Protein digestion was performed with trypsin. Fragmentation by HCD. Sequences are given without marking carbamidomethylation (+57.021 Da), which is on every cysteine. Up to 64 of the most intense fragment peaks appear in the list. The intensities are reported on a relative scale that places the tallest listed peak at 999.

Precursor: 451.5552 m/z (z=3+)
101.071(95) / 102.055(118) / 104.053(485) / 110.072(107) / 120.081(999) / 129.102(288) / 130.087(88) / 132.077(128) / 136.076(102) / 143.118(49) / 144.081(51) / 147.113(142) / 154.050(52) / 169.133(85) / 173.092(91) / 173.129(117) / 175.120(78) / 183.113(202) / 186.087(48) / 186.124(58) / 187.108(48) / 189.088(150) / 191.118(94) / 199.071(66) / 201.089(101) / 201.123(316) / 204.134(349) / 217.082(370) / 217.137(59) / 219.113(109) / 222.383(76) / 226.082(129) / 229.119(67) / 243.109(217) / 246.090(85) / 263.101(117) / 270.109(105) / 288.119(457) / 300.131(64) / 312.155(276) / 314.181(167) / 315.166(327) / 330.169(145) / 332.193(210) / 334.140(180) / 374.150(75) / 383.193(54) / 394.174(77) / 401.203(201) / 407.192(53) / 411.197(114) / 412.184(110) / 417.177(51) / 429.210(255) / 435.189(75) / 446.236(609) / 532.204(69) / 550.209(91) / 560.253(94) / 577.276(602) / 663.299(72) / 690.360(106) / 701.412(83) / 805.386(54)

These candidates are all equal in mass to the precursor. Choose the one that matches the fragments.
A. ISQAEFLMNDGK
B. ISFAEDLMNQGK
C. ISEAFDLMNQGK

ISEAFDLMNQGK, labeled C.

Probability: 99%
Fragment ions: {"y(1)": 147.113, "y(2)": 204.134, "y(3)": 332.193, "y(4)": 446.236, "y(5)": 577.276, "y(6)": 690.360, "y(7)": 805.386, "b(2)": 201.123, "b(3)": 330.169, "b(4)": 401.203, "b(6)": 663.299, "y(1)-H2O": 129.102, "y(1)-NH3": 130.087, "y(2)-H2O": 186.124, "y(2)-NH3": 187.108, "y(3)-H2O": 314.181, "y(3)-NH3": 315.166, "y(4)-NH3": 429.210, "y(5)-NH3": 560.253, "b(2)-H2O": 183.113, "b(3)-H2O": 312.155, "b(4)-H2O": 383.193, "a(2)": 173.129, "int. EA-CO": 173.092, "int. QG": 186.087, "int. SE-CO": 189.088, "int. AF-CO": 191.118, "int. SE-H2O": 199.071, "int. EA": 201.089, "int. SE": 217.082, "int. AF": 219.113, "int. DL": 229.119, "int. NQ": 243.109, "int. MN": 246.090, "int. FD": 263.101, "int. SEA-H2O": 270.109, "int. SEA": 288.119, "int. NQG": 300.131, "int. AFD": 334.140, "int. MNQ": 374.150, "int. SEAF": 435.189, "Imm-Q": 101.071, "Imm-E": 102.055, "Imm-M": 104.053, "Imm-F": 120.081}